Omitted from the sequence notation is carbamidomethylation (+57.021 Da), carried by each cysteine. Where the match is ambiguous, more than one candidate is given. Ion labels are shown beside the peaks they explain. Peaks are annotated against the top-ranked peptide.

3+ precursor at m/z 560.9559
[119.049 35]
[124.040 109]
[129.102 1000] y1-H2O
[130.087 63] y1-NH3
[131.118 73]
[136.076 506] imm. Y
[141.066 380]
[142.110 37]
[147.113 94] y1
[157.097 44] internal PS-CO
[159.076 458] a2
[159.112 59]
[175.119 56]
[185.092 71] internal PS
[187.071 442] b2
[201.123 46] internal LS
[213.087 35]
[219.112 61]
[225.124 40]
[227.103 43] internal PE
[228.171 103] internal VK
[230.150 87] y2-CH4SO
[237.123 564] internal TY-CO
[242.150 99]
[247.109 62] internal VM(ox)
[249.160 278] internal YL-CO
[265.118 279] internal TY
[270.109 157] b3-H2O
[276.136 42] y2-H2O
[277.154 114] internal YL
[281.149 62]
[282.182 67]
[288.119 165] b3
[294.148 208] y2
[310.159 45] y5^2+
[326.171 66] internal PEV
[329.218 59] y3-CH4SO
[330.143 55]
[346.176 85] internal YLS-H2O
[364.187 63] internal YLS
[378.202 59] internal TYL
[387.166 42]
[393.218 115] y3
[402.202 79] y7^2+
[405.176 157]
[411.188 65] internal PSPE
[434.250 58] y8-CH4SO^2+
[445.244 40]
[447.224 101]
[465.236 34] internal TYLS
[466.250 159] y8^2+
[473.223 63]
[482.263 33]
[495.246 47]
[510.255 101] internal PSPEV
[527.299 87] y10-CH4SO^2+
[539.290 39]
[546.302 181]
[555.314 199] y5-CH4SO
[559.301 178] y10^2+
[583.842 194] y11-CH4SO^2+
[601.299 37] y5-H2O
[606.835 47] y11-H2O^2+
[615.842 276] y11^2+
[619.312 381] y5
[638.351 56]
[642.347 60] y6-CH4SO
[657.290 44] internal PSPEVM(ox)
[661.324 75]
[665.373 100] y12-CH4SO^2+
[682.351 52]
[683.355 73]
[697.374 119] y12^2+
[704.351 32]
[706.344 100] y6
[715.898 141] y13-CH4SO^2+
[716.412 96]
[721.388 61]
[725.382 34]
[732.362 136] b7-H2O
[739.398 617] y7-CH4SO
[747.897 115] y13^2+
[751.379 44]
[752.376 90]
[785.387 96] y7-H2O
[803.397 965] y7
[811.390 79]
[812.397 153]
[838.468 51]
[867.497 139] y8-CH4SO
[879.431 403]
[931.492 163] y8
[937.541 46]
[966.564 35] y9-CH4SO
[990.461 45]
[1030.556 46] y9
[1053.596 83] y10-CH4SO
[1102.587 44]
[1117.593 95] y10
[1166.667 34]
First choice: GETYLSVKPSPEVM(ox)K
Match probability: 0.99
Close rivals: -
Modified residues: oxidation on M14
Molecular formula: C74H121N17O25S
Theoretical neutral mass: 1679.8440 Da
Precursor mass error: +1.1 ppm
Backbone bonds with an ion: 12 of 14
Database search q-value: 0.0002
Protein match: Fructan beta-(2,6)-fructosidase (sacC, D8DUL1)
Location: 440-454
Organism: Segatella baroniae

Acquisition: The sample was prepared from Segatella baroniae B14. Sample conditions: strain: B14; material: cells; medium: M2-B. The protein sample was treated with trypsin for digestion. The peptide ions were fragmented by HCD; the mass spectrometer was Q Exactive HF.